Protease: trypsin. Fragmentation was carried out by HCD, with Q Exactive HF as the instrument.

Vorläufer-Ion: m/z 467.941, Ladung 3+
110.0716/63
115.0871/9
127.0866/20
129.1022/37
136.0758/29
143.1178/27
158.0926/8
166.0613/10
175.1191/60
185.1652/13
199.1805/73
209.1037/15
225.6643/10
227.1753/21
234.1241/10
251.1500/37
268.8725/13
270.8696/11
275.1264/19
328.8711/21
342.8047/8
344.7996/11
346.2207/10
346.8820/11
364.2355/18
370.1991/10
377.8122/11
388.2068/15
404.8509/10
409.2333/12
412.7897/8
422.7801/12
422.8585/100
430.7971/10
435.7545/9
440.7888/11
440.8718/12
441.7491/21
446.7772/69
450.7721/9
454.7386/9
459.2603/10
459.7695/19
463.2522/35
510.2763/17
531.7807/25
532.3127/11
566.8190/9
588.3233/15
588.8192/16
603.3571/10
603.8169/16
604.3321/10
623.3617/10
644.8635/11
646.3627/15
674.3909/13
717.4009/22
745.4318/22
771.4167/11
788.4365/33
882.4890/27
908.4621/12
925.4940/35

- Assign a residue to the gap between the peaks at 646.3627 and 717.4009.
  Observed 71.0382, residue mass 71.0371, matched to alanine (A).

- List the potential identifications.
  ILLHHAANSVK(+43.01)R 0.90

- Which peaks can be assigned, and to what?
  110.0716 H immonium
158.0926 y1-17
175.1191 y1
199.1805 a2
227.1753 b2
346.2207 y2
364.2355 internal LLH
388.2068 internal LHH
435.7545 b8^2
454.7386 y8-17^2
463.2522 y8^2
531.7807 y9^2
588.3233 y10^2
644.8635 y11^2
646.3627 y5
717.4009 y6
771.4167 y7-17
788.4365 y7
908.4621 y8-17
925.4940 y8

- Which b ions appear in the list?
  b2 and b8.

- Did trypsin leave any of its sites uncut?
  Missed sites: 0.

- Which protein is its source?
  Succinate-semialdehyde dehydrogenase, mitochondrial (ALDH5A1, P51649), residues 291 to 302.